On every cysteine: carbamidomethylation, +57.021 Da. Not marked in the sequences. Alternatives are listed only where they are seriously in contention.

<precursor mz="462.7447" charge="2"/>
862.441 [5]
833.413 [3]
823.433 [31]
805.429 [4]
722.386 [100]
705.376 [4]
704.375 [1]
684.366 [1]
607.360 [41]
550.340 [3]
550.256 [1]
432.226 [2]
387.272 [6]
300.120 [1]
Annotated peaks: y3 387.272; y4 550.340; y5 607.360; y6 722.386; y7 823.433; y6-H2O 704.375; y7-H2O 805.429; b3-H2O 300.120
Rank 1: TTDGYLVR
Conf.: high, 99%
Close rivals: none
Monoisotopic mass: 923.4712 Da
Intensity explained: 92%
Cleavages seen: 5 of 7
Protein match: Small ribosomal subunit protein eS1 (AM587_10012785, W2JL72)
Neutral mass: 923.475 Da
Order not shown by the fragments: L6-R8

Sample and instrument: Species: Phytophthora nicotianae. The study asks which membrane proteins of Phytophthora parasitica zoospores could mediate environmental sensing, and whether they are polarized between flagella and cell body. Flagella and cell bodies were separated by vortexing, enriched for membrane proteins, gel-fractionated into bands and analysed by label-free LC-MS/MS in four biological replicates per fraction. The sample: material: zoospore flagella membrane fraction; time: zoospore stage; medium: V8 liquid medium, then 2% water agar for 7 days, zoospores released in water; extract: membrane-enriched (Mem-PER), SDS-PAGE gel band in-gel tryptic digest. Peptides were produced with trypsin as the protease. Tandem mass spectra were obtained on timsTOF Pro.